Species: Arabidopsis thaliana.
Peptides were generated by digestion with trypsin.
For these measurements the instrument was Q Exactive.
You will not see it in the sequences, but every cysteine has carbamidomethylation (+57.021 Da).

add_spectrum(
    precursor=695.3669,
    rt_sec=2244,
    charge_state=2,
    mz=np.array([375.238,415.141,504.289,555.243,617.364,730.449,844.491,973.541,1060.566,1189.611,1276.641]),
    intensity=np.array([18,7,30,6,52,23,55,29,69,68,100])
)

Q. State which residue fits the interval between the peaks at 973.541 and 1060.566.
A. The spacing of 87.025 matches serine (S), whose residue mass is 87.032.

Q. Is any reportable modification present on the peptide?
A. None.

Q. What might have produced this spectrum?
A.
1. ISESENLLESIR (confidence 0.99)

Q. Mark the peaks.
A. {"375.238": "y_3+", "617.364": "y_5+", "730.449": "y_6+", "844.491": "y_7+", "973.541": "y_8+", "1060.566": "y_9+", "1189.611": "y_10+", "1276.641": "y_11+"}